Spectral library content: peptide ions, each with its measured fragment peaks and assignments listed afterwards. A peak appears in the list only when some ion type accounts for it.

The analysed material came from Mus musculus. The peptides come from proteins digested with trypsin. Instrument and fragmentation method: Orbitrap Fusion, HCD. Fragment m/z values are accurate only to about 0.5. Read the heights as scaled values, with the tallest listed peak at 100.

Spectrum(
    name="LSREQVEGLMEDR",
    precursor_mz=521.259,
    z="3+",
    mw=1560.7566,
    moz=np.array([724.6, 720.3, 550.3, 614.4, 175.1, 721.3, 419.2, 849.4, 899.4, 551.3, 685.4, 290.2, 201.2, 900.5, 486.2, 307.5, 1012.5, 1013.5, 994.5, 1188.6]),
    rel_int=np.array([100, 82, 72, 51, 42, 40, 34, 34, 32, 26, 25, 20, 18, 17, 16, 15, 7, 5, 4, 2]),
    annotation=["y12²⁺", "y6", "y4", "b5", "y1", "y6 isotope", "y3", "y7", "b8", "y4 isotope", "b12-H2O²⁺ or a6", "y2", "b2", "b8 isotope", "b4", "b5²⁺", "b9", "b9 isotope", "b9-H2O", "y10-NH3"]
)
Confidence in the match: high, 99%

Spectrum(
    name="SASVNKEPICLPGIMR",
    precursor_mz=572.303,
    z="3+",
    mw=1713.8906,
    moz=np.array([287.2, 789.5, 779.4, 159.0, 999.6, 131.1, 476.3, 716.4, 790.5, 175.1, 1029.6, 1000.6, 686.4, 407.4, 441.3, 902.5, 327.2, 1030.6, 398.2, 1128.6, 1012.5, 1129.6, 1142.6]),
    rel_int=np.array([100, 92, 79, 59, 58, 51, 47, 44, 41, 34, 30, 28, 26, 26, 25, 19, 19, 13, 12, 12, 7, 7, 6]),
    annotation=["y5²⁺", "y7", "y14²⁺", "b2", "y9", "a2", "y4", "b7", "y7 isotope", "y1", "b10", "y9 isotope", "y6", "b8²⁺", "b5-H2O", "y8", "b4-H2O", "b10 isotope", "b8-H2O²⁺", "y10", "b10-NH3", "y10 isotope", "b11"]
)
Confidence in the match: high, 99%

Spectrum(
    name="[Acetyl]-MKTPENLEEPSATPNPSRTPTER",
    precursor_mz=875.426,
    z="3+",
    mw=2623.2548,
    moz=np.array([1111.8, 869.8, 1162.3, 818.1, 756.1, 403.2, 998.8, 385.2, 175.1, 302.1, 1062.9, 941.4, 404.2, 578.0, 502.4, 375.2]),
    rel_int=np.array([100, 22, 21, 16, 15, 14, 10, 7, 6, 4, 3, 3, 2, 2, 2, 2]),
    annotation=["y20²⁺", "precursor-H2O³⁺", "y21²⁺", "y22³⁺", "y14²⁺", "b3", "y18²⁺", "b3-H2O", "y1", "b2", "y19²⁺", "y17²⁺", "b3 isotope", "y10²⁺", "y4", "a3"]
)
Confidence in the match: high, 98%

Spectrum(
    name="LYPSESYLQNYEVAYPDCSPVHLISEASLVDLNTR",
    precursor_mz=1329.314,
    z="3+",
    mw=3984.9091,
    moz=np.array([1083.9, 1237.7, 1165.4, 1201.0, 503.3, 249.1, 1315.1, 1317.8, 677.3, 136.1, 977.8, 618.3, 1318.8, 988.6, 277.2, 882.7, 917.6, 784.5, 717.4, 649.4, 840.4, 504.3, 175.1, 572.3, 276.1, 1430.8]),
    rel_int=np.array([100, 95, 47, 38, 19, 17, 17, 16, 14, 12, 12, 11, 11, 10, 10, 9, 9, 8, 8, 8, 7, 6, 6, 6, 5, 5]),
    annotation=["y20²⁺", "y33³⁺", "y21²⁺", "y22²⁺", "y4", "a2", "y24²⁺", "y12", "b6", "immonium Y", "y18²⁺", "y5", "y12 isotope", "y9", "b2", "y16²⁺", "y8", "y14²⁺", "y6", "a6", "b7", "y4 isotope", "y1", "b5-H2O", "y2", "y13"]
)
Confidence in the match: high, 99%